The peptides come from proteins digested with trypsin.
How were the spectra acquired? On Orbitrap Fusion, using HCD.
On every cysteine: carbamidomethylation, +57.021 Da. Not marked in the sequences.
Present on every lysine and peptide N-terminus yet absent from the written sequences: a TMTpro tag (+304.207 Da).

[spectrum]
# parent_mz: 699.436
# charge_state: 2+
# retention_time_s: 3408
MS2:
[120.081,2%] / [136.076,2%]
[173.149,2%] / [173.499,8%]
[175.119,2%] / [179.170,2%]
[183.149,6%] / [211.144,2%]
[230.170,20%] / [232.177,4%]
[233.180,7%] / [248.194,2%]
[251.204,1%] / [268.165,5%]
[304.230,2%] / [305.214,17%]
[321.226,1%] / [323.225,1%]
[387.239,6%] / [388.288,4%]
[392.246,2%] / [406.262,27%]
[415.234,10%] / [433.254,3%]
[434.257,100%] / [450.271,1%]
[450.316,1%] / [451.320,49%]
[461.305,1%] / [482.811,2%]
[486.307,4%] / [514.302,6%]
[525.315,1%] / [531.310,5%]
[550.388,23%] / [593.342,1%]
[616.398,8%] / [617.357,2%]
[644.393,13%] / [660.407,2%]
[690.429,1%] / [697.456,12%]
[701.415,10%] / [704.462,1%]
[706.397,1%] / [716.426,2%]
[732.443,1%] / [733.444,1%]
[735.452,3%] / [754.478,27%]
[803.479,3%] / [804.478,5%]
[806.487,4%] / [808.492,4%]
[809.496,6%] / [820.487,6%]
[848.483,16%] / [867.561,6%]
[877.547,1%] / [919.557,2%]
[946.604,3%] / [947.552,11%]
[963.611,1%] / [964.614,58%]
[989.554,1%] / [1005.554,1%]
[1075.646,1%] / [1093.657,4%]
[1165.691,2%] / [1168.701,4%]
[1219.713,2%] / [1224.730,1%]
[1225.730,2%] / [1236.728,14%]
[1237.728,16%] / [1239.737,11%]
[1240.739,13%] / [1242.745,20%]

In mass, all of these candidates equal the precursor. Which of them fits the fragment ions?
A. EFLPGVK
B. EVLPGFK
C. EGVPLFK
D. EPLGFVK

Candidate D. Ion types: b and y; matched: 8 for A, 5 for B, 5 for C and 13 for D.

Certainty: high
Fragment ions: 120.081 is immonium F; 183.149 is internal PL-CO; 211.144 is internal PL; 268.165 is internal PLG; 305.214 is tag ion; 406.262 is a1; 415.234 is internal PLGF; 434.257 is b1; 451.320 is y1; 482.811 is y6++; 514.302 is internal PLGFV; 531.310 is b2; 550.388 is y2; 616.398 is a3; 644.393 is b3; 690.429 is precursor-H2O++; 697.456 is y3; 701.415 is b4; 754.478 is y4; 820.487 is a5; 848.483 is b5; 867.561 is y5; 919.557 is a6; 947.552 is b6; 964.614 is y6